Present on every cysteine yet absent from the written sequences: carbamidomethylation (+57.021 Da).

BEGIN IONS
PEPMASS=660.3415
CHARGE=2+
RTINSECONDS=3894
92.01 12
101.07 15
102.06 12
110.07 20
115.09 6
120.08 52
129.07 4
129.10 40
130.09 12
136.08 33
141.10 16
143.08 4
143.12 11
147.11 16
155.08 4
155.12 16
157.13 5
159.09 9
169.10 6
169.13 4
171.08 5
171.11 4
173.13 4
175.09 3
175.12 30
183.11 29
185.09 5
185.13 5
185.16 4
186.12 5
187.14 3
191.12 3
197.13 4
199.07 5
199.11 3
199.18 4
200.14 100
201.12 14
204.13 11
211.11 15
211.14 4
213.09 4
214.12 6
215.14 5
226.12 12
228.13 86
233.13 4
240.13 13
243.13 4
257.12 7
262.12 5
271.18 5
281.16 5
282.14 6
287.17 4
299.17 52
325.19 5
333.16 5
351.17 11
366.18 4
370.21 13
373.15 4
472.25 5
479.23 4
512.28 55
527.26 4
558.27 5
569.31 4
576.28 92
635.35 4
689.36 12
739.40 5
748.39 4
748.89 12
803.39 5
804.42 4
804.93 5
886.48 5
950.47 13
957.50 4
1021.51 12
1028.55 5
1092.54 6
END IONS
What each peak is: 101.07 = GA-CO internal, 115.09 = AA-CO internal, 120.08 = imm F, 129.07 = GA internal, 129.10 = y1-H2O, 130.09 = y1-NH3, 143.08 = AA internal, 147.11 = y1, 155.08 = PG internal, 157.13 = LA-CO internal, 185.13 = LA internal, 186.12 = y2-H2O, 200.14 = a2, 204.13 = y2, 211.11 = b2-NH3, 211.14 = LP internal, 226.12 = PGA internal, 228.13 = b2, 262.12 = FN internal, 271.18 = a3, 281.16 = b3-H2O, 282.14 = b3-NH3, 287.17 = y3-CH4SO, 299.17 = b3, 325.19 = NLP internal, 333.16 = y3-H2O, 351.17 = y3, 370.21 = b4, 373.15 = PGAM[Oxidation] internal, 472.25 = FNLP internal, 479.23 = y5, 512.28 = y6-CH4SO, 576.28 = y6, 689.36 = y7, 739.40 = y8-CH4SO, 886.48 = y9-CH4SO, 950.47 = y9, 1021.51 = y10, 1028.55 = y11-CH4SO, 1092.54 = y11
Suggested sequence: NLAAFNLPGAM[Oxidation]GK
Chance of being right: 99%
Theoretical neutral mass: 1318.6704 Da | Matched intensity: 67% | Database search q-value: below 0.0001 | Organism: Phaeocystis antarctica | Precursor neutral mass: 1318.668 Da

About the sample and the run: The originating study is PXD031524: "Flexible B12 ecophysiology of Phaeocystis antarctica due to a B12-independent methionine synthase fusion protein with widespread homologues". The sample analysed here came from Phaeocystis antarctica. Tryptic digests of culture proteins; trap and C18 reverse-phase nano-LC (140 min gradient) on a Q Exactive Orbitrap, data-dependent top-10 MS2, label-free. For digestion, trypsin was used. Spectra were acquired on Q Exactive.